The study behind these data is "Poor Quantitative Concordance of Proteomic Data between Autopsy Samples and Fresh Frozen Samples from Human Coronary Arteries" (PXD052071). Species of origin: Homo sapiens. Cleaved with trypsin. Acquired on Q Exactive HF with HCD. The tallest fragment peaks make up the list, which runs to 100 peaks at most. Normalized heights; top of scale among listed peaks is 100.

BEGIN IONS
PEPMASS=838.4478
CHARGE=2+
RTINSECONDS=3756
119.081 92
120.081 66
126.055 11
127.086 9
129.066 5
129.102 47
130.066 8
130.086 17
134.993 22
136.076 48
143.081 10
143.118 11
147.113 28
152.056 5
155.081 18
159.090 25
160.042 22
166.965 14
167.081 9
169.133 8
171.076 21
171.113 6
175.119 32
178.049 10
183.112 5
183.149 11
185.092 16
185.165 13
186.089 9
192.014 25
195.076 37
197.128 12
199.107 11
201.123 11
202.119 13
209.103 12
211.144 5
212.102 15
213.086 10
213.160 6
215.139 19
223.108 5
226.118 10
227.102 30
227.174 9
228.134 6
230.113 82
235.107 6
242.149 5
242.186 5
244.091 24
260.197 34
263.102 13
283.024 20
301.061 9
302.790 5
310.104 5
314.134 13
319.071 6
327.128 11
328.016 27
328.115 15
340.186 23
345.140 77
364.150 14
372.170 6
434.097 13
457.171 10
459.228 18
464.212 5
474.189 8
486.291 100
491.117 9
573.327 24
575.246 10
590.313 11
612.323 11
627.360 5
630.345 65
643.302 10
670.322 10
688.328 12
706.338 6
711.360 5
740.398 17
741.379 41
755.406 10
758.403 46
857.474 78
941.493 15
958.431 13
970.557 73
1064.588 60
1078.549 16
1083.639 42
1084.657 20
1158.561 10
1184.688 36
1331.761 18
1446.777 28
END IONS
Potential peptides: {"TQN[Deamidated]FTLLVQGSPELK": 0.99}
Formula: C75H122N18O25 | Calculated mass: 1674.8829 Da | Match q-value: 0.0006 | Stretches of unproven order: T1-Q2, P12-E13
What each peak is: 147.113 is y1, 260.197 is y2, 486.291 is y4, 573.327 is y5, 630.345 is y6, 758.403 is y7, 857.474 is y8, 970.557 is y9, 1083.639 is y10, 1184.688 is y11, 1331.761 is y12, 1446.777 is y13, 230.113 is b2, 345.140 is b3, 706.338 is b6, 129.102 is y1-18, 130.086 is y1-17, 242.186 is y2-18, 740.398 is y7-18, 741.379 is y7-17, 212.102 is b2-18, 213.086 is b2-17, 327.128 is b3-18, 328.115 is b3-17, 575.246 is b5-18, 688.328 is b6-18, 202.119 is a2, 167.081 is internal-SP-18, 185.092 is internal-SP, 185.165 is internal-LV-28, 186.089 is internal-QG, 197.128 is internal-TL-18, 199.107 is internal-PE-28, 213.160 is internal-LV, 215.139 is internal-TL, 227.102 is internal-PE, 227.174 is internal-LL, 228.134 is internal-VQ, 235.107 is internal-N[Deamidated]F-28, 244.091 is internal-QN[Deamidated], 263.102 is internal-N[Deamidated]F, 314.134 is internal-SPE, 340.186 is internal-PEL, 364.150 is internal-N[Deamidated]FT, 120.081 is F immonium